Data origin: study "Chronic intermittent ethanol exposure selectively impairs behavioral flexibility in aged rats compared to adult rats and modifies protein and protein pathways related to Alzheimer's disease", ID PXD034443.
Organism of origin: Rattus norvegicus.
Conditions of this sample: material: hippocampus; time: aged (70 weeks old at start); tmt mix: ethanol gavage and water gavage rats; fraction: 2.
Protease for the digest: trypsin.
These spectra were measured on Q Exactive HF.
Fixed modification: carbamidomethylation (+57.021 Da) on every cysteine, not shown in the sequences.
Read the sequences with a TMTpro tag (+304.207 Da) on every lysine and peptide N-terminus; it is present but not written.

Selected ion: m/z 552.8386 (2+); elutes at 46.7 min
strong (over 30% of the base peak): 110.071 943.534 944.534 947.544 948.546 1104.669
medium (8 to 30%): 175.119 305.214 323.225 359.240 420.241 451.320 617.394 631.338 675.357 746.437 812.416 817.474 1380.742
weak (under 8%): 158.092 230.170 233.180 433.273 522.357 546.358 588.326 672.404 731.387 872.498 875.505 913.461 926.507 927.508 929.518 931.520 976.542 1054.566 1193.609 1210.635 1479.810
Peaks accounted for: 158.092 is y1-NH3, 175.119 is y1, 305.214 is whole tag, 359.240 is y3, 433.273 is b1, 546.358 is b2, 617.394 is b3, 672.404 is y6, 746.437 is b4, 817.474 is b5, 1104.669 is precursor
Sequence: QLAEALR [0.50]; alternatively QIAEALR [0.50]
These differ only by I and L, which have the same mass.
Observed mass: 1103.663 Da